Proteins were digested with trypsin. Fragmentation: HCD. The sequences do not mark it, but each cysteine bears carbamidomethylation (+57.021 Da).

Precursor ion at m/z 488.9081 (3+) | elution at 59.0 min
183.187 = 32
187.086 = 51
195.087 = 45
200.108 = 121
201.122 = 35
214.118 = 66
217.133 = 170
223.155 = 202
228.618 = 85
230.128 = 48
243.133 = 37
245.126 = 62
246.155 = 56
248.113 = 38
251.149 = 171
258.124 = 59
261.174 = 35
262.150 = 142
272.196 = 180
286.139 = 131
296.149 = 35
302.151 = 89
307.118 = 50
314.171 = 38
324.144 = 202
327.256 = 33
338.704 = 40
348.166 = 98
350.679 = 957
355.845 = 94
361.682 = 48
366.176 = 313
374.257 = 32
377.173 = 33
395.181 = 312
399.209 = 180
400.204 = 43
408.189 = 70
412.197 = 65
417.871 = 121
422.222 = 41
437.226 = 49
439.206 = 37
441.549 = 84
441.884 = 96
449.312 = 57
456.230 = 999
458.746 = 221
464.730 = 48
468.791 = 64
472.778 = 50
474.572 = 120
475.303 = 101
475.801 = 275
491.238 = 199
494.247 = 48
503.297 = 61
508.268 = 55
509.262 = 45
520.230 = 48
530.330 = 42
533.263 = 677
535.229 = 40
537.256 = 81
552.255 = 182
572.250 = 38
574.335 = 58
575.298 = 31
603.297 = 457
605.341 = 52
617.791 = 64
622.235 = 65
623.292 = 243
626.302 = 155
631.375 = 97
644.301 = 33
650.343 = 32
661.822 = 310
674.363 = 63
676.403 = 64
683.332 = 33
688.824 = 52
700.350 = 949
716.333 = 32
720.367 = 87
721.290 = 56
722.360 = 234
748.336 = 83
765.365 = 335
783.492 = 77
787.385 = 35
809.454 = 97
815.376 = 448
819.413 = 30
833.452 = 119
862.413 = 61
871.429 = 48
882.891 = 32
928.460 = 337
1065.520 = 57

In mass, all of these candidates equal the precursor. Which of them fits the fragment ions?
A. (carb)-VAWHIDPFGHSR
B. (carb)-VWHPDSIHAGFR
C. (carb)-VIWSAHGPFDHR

A fits best. b and y ions matched to peaks: 22 for A, 1 for B and 1 for C.

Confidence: confident
What each peak is: y2 = 262.150, y3 = 399.209, y3²⁺ = 200.108, y4 = 456.230, y4²⁺ = 228.618, y5 = 603.297, y5²⁺ = 302.151, y6 = 700.350, y6²⁺ = 350.679, y7 = 815.376, y7²⁺ = 408.189, y8 = 928.460, y8²⁺ = 464.730, y9 = 1065.520, y9²⁺ = 533.263, y9³⁺ = 355.845, y10²⁺ = 626.302, y10³⁺ = 417.871, y11²⁺ = 661.822, y11³⁺ = 441.549, b2 = 214.118, b4 = 537.256, b5 = 650.343, b6 = 765.365, b7 = 862.413, y2-NH3 = 245.126, y4-NH3 = 439.206, y10-NH3²⁺ = 617.791, a4 = 509.262, GH internal = 195.087, HI-CO internal = 223.155, AW-CO internal = 230.128, HI internal = 251.149, AW internal = 258.124, WH-CO internal = 296.149, WH internal = 324.144, HID internal = 366.176, AWH internal = 395.181, WHI internal = 437.226, AWHI internal = 508.268, WHID internal = 552.255, y11³⁺ 13C = 441.884